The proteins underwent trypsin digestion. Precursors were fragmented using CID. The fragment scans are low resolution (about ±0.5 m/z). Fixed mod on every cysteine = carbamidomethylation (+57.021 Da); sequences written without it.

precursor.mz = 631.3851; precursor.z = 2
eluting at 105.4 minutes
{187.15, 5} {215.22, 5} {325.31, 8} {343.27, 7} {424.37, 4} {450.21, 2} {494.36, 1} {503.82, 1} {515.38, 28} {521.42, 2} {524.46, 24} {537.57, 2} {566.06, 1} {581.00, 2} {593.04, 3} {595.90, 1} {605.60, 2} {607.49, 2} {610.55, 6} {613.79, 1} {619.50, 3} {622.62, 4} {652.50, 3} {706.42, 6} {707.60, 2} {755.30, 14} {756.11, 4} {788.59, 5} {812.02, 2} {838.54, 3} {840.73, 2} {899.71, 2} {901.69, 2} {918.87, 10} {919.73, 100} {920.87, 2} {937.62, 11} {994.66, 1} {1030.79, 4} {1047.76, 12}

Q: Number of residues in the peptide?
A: Peptide length = 12 residues.

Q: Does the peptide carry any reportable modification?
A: Yes, report a heavy SILAC label on K11.

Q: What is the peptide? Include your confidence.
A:
1. TLQPGLDLVGK[Label:13C(6)15N(2)]I, 99%

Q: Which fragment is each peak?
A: y_4 (424.37); y_6 (652.50); y_9 (919.73); y_10 (1047.76); y_10^2 (524.46); b_2 (215.22); b_3 (343.27); b_6 (610.55); b_8 (838.54); b_9 (937.62); b_10 (994.66); y_10-NH3 (1030.79); y_10-H2O^2 (515.38); a_2 (187.15); prec-H2O^2 (622.62); y_9 13C (920.87)